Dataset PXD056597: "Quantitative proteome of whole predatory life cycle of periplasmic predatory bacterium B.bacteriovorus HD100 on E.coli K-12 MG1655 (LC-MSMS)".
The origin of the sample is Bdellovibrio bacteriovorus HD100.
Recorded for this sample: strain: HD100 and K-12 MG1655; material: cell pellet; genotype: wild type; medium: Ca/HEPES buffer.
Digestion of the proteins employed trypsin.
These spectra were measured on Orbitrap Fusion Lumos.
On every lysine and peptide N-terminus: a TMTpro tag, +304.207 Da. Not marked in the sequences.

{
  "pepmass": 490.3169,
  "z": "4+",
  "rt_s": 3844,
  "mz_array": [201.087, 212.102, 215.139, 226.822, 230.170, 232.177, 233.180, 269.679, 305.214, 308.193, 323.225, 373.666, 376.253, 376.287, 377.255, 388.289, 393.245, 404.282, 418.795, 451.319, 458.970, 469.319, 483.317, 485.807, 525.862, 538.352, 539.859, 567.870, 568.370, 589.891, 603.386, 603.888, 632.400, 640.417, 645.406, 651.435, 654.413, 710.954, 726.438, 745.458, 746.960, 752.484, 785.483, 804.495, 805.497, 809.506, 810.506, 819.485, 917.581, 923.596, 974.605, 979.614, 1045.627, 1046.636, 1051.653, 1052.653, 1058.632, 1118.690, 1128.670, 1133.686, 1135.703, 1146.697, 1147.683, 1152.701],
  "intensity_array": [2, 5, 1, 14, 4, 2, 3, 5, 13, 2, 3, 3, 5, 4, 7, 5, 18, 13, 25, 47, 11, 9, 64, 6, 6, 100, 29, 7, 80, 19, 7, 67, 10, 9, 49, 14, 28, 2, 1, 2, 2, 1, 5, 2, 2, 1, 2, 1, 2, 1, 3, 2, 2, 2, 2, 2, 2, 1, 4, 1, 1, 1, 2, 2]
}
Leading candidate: VKELGATLSK (tentative) / VKEIGATLSK (tentative)
These differ only by I and L, which have the same mass.
Neutral mass: 1957.238 Da
Peak annotations, assuming the first: int TL at 215.139 | y2²⁺ at 269.679 | cleaved tag at 305.214 | a1 at 376.287 | b1 at 404.282 | b2²⁺ at 418.795 | y1 at 451.319 | b3²⁺ at 483.317 | y2 at 538.352 | b4²⁺ at 539.859 | b5²⁺ at 568.370 | b6²⁺ at 603.888 | b7-H2O²⁺ at 645.406 | y3 at 651.435 | b7²⁺ at 654.413 | b8²⁺ at 710.954 | b9-H2O²⁺ at 745.458 | y4 at 752.484